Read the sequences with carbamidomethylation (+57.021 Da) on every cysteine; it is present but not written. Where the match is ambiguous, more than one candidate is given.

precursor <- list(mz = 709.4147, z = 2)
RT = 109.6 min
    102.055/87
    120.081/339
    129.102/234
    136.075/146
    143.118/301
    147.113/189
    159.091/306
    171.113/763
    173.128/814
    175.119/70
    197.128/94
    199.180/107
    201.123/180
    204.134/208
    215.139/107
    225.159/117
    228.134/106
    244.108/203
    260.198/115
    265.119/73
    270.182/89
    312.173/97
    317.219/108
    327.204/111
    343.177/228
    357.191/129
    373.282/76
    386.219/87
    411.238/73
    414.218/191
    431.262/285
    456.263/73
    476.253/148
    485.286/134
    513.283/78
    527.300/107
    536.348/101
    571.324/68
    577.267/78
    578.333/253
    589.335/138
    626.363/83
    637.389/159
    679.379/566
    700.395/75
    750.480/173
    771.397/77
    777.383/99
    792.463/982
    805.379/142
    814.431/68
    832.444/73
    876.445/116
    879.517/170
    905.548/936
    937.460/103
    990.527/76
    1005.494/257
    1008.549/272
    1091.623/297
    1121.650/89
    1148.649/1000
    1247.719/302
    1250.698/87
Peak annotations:
* 147.11 = y1
* 204.13 = y2
* 317.22 = y3
* 431.26 = y4
* 578.33 = y5
* 679.38 = y6
* 792.46 = y7
* 905.55 = y8
* 1091.62 = y9
* 1148.65 = y10
* 1247.72 = y11
* 171.11 = b2
* 270.18 = b3
* 327.20 = b4
* 513.28 = b5
* 626.36 = b6
* 129.10 = y1-H2O
* 143.12 = a2
* 485.29 = a5
* 197.13 = int LT-H2O
* 215.14 = int LT
* 228.13 = int NI
* 244.11 = int GW
* 343.18 = int VGW
* 357.19 = int GWL
* 456.26 = int VGWL
* 476.25 = int LTFN
* 120.08 = immonium F
* 159.09 = immonium W
Sequence: VAVGWLLTFNIGK - 99%
Modifications: none
Error: +1.4 ppm
Share of listed intensity explained: 65%
Cleavages seen: 11 of 12
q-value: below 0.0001
From protein: Rhoptry neck protein RON3 (RON3, S8EX30)
Residues: 1315-1327
Neutral mass: 1416.815 Da
Residues the ladder does not order: V1-A2

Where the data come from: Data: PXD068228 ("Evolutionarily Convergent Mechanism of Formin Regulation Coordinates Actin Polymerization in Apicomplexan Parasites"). organism=Toxoplasma gondii ME49. Sample details: strain: ME49; extract: in-gel tryptic digest. Protease used: trypsin. Analysis was carried out on Orbitrap Eclipse.